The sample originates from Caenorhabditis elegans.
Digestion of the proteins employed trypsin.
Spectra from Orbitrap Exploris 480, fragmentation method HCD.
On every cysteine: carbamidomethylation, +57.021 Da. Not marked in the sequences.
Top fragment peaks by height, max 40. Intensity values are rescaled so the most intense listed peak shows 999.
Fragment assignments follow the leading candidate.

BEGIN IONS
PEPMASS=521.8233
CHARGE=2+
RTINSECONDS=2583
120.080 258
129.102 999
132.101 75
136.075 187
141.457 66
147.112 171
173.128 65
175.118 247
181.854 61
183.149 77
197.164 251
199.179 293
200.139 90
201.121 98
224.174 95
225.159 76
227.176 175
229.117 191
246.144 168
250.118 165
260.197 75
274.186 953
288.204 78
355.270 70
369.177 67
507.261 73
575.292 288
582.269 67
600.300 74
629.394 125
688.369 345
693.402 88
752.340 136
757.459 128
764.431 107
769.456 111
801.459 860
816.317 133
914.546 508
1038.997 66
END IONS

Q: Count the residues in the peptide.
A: Its length is 8 residues.

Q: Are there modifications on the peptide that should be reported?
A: No.

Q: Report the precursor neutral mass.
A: Subtract 1.00728 from the m/z and multiply the result by 2: 1041.632 Da.

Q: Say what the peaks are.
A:
- y1, 175.12
- y2, 274.19
- y4, 575.29
- y5, 688.37
- y6, 801.46
- y7, 914.55
- b3, 355.27
- b6, 769.46
- b2-H2O, 224.17
- b2-NH3, 225.16
- int. LL-CO, 199.18
- int. LL, 227.18

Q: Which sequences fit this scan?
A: KLLIWDVR 0.99

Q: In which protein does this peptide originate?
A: Probable histone-binding protein lin-53 (lin-53, P90916), residues 246 to 253.

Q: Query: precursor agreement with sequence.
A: -1.4 ppm, based on a calculated m/z of 521.8240.

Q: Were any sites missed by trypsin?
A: Cleavage did not occur after K1; the total is 1.